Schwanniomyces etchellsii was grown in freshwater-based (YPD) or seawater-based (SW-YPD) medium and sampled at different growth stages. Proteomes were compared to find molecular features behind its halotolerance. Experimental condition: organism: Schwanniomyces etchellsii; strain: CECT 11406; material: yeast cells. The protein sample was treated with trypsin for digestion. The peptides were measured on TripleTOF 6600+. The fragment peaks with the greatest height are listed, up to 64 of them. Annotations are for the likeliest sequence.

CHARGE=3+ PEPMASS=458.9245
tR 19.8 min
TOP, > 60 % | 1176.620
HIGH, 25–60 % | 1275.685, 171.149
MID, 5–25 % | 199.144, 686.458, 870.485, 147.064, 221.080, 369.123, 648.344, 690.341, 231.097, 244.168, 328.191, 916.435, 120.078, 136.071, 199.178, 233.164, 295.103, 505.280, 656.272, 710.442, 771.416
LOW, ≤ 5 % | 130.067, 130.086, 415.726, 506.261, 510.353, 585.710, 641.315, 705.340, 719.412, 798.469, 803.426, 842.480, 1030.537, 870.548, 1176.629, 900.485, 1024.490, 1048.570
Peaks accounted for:
| m/z | ion |
|---|---|
| 130.086 | y1-NH3 |
| 171.149 | a2 |
| 199.144 | b2 |
| 505.280 | y4 |
| 870.485 | b7 |
| 1176.620 | y9 |
| 1275.685 | y10 |
Interpretation: VVLRLEC(cam)VVC(cam)K [90%]
Chemical formula: C59H107N17O16S2 | Matched intensity: 52%